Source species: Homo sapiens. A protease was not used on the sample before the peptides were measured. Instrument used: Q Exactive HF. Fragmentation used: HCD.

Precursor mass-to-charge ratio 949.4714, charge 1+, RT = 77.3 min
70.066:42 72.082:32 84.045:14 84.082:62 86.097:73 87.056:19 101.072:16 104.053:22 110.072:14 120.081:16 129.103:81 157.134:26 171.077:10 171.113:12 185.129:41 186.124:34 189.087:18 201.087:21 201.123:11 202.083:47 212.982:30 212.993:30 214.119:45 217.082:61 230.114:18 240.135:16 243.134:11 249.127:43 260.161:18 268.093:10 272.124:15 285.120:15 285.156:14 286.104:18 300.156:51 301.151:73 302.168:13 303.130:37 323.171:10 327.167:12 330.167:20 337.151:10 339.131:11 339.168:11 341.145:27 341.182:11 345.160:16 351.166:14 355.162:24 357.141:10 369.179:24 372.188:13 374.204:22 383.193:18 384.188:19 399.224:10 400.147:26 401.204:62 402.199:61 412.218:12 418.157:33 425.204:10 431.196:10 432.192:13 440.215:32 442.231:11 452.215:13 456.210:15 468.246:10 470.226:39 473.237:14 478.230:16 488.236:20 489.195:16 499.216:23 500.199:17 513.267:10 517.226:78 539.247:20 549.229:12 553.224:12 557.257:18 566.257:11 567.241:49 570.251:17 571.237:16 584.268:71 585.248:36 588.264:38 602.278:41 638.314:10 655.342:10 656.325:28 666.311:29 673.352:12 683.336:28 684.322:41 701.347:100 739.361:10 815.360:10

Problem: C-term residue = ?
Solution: Valine [V].

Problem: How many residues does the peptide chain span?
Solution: 9 residues long.

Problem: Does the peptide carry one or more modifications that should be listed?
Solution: Modifications to report: none.

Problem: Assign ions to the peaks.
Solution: immonium V (72.08) | immonium L/I (86.10) | immonium N (87.06) | immonium M (104.05) | a2 (157.13) | b2 (185.13) | y2 (249.13) | int. TSN-H2O (285.12) | b3 (300.16) | int. SNV (301.15) | int. TSN (303.13) | int. LDT (330.17) | int. NVM (345.16) | b4-H2O (383.19) | b4 (401.20) | int. TSNV (402.20) | int. DTSN (418.16) | int. SNVM (432.19) | b5-H2O (470.23) | b5 (488.24) | b6-H2O (584.27) | b6-NH3 (585.25) | b6 (602.28) | a7 (673.35) | b7-H2O (683.34) | b7-NH3 (684.32) | b7 (701.35) | b8-NH3 (815.36)

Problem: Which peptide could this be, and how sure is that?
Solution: ALDTSNVMV (0.99)